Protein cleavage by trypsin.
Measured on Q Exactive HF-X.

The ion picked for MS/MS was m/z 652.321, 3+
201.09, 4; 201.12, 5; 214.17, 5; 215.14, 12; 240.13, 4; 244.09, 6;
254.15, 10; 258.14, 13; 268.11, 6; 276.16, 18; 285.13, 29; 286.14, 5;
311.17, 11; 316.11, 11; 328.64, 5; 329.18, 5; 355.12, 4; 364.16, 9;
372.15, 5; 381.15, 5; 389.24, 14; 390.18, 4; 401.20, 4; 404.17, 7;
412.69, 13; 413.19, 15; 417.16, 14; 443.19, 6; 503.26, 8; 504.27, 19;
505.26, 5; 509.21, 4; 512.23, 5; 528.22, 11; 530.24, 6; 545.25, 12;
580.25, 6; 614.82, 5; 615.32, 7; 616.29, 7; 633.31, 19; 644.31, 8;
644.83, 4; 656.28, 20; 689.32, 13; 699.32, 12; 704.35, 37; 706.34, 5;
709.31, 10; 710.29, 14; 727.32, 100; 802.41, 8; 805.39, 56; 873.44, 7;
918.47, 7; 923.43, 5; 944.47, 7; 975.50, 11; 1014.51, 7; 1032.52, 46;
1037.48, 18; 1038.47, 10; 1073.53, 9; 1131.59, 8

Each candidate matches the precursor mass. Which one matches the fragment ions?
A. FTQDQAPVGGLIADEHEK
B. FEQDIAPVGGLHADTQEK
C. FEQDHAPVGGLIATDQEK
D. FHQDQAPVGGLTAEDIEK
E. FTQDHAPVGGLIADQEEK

Answer: D

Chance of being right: 0.99
Peak identities: 727.32 is b6, 805.39 is y7, 1032.52 is y10, 704.35 is y6, 285.13 is b2, 656.28 is b5, 504.27 is y4, 633.31 is y5, 1037.48 is b10, 276.16 is y2, 413.19 is b3, 417.16 is internal TAED, 710.29 is b6-17, 389.24 is y3, 412.69 is b7(2+), 258.14 is y2-18, 699.32 is a6, 215.14 is internal LT, 528.22 is b4, 975.50 is y9, 311.17 is internal PVGG, 254.15 is internal PVG, 709.31 is b6-18, 364.16 is b6(2+), 1131.59 is y11, 615.32 is y12(2+) M+1, 1014.51 is y10-18, 918.47 is y8, 404.17 is b7-17(2+), 616.29 is y5-17, 443.19 is internal QDQA, 923.43 is b8, 328.64 is b5(2+), 614.82 is y12(2+), 329.18 is internal GGLT, 372.15 is internal QDQ, 381.15 is internal HQD, 509.21 is internal HQDQ